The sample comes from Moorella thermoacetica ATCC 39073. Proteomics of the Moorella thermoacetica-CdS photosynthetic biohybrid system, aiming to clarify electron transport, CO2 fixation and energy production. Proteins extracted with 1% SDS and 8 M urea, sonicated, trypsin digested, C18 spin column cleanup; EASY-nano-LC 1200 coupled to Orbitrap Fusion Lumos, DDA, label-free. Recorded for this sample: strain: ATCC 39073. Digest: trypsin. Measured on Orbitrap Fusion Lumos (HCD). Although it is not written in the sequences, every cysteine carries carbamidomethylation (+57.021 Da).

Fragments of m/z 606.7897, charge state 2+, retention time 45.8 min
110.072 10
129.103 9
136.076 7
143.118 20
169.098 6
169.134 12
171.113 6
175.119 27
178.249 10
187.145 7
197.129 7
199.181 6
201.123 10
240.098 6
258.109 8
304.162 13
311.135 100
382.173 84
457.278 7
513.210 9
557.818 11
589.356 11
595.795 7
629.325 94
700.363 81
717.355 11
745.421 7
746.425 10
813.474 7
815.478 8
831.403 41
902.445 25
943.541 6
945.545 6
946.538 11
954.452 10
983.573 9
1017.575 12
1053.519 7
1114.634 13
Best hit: [-17.0265]-QAQAMAPVEER 0.99
Molecular formula: C50H81N15O18S | Bonds covered: 6 of 10 | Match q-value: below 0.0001 | Precursor neutral mass: 1211.565 Da | Order not shown by the fragments: Q1-Q3, P7-E9
Peak assignments: int AP = 169.098, int PV-CO = 169.134, y1 = 175.119, int PV = 197.129, y2 = 304.162, b3 = 311.135, b4 = 382.173, b5 = 513.210, y5 = 629.325, y6 = 700.363, y7 = 831.403, y8 = 902.445